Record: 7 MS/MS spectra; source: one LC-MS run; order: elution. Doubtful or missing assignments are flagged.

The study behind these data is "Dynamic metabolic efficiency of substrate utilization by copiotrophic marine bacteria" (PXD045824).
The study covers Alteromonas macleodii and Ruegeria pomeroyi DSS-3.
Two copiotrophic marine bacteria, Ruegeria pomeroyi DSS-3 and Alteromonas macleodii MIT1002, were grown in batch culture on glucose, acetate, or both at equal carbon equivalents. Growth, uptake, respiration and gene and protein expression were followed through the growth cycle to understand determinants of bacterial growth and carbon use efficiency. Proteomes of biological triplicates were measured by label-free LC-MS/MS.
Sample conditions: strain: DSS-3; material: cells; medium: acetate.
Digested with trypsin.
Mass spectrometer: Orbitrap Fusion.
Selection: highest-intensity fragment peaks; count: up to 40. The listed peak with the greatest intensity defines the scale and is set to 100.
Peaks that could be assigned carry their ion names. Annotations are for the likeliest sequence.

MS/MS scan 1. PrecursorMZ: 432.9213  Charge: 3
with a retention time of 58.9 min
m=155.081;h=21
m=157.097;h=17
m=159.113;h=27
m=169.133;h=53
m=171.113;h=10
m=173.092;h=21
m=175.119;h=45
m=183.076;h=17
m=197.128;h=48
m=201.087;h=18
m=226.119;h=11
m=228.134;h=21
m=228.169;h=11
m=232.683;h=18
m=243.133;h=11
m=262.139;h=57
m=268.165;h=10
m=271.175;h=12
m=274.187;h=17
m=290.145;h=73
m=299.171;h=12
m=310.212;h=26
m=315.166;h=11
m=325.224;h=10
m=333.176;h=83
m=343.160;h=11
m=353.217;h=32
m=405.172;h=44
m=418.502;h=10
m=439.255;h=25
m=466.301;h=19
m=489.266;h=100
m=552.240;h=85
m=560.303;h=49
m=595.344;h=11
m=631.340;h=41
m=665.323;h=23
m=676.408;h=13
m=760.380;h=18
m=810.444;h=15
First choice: not identified

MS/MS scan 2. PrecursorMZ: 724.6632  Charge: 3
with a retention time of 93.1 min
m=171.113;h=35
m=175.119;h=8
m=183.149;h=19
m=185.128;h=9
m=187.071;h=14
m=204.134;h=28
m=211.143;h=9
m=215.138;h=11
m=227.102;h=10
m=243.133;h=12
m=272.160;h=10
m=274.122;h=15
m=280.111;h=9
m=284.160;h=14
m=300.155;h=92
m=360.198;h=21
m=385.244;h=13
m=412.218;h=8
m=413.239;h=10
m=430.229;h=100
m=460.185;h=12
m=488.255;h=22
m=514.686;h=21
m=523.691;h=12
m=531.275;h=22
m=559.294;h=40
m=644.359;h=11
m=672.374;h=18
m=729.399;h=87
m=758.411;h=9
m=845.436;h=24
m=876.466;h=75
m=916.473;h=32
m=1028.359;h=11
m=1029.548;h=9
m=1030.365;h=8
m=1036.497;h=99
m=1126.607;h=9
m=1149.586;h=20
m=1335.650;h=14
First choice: unidentified

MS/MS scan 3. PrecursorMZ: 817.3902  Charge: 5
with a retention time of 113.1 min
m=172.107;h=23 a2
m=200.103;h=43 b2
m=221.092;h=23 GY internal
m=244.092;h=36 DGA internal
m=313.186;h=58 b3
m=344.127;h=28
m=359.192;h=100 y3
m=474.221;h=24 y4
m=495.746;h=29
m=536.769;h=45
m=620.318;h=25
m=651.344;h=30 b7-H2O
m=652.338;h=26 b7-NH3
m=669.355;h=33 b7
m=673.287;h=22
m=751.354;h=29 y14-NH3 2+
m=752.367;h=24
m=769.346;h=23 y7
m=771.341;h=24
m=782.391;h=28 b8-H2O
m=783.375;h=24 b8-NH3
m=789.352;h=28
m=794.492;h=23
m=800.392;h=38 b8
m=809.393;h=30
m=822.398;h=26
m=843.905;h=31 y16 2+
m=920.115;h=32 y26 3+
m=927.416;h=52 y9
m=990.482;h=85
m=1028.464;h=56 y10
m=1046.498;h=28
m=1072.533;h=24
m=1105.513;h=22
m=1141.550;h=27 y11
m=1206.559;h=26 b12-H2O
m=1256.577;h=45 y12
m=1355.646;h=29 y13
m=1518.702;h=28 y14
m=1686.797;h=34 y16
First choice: QAIIDGAMFGYGTPIGTHFAPHNPAYVDLTGTSAHDPDK
How sure: good, 90%
Organism: Ruegeria pomeroyi
Order not shown by the fragments: Q1-A2, I4-A7, F9-T13, P14-N23, P24-A25, G31-T32, S33-H35, P37-K39

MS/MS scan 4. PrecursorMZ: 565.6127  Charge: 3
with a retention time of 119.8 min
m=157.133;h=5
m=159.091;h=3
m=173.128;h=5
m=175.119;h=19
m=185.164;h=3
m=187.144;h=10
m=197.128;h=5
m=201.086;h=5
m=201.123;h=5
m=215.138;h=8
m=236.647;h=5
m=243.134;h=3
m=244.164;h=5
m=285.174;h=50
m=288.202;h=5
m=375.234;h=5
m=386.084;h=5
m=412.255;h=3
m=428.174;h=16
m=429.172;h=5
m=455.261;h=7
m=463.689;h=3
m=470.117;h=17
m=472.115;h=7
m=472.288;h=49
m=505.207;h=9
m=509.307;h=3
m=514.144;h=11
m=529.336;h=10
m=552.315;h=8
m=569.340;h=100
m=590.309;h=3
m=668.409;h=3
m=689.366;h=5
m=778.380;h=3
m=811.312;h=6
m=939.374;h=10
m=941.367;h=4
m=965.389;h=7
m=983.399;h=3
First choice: unassigned

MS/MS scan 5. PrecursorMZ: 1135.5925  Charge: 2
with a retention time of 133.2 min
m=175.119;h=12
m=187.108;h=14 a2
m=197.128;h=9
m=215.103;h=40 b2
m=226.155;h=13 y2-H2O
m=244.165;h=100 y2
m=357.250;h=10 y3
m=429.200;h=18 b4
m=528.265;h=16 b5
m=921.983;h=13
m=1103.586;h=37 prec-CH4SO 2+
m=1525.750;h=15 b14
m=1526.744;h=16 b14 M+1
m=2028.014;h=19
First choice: DVVDVLEQAGDRLDQIM[Oxidation]IPK
How sure: good, 90%
Organism: Ruegeria pomeroyi
Order not shown by the fragments: D1-V2, V3-D4, L6-D14, Q15-M17, P19-K20

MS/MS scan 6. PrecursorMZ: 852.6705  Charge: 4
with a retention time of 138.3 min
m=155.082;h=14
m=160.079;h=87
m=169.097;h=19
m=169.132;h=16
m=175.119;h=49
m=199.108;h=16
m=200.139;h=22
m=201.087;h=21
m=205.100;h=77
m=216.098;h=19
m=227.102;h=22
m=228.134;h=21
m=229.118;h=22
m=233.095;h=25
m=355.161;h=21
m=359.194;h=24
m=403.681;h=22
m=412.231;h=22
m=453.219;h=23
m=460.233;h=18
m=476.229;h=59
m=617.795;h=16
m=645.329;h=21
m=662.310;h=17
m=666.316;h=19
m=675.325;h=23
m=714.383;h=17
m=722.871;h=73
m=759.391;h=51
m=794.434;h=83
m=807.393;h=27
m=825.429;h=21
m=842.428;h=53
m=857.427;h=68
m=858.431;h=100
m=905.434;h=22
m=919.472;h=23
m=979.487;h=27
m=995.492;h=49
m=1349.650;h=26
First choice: none found

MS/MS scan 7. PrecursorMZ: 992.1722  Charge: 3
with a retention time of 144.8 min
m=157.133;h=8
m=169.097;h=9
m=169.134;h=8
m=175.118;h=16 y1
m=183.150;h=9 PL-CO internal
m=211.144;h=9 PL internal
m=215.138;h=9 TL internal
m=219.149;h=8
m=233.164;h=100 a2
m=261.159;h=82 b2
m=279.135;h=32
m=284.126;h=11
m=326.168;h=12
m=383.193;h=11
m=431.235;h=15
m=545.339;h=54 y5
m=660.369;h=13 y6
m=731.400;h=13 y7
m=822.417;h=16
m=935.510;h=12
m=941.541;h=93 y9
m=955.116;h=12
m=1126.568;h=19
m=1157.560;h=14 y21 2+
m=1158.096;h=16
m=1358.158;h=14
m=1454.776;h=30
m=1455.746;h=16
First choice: IFVDSVDTTLDHIGELMM[Oxidation]PLADGVITR
How sure: tentative, 45%
Alternative assignments: IFVDSVDTTLDHIGELM[Oxidation]MPLADGVITR (tentative, 45%)
Organism: Ruegeria pomeroyi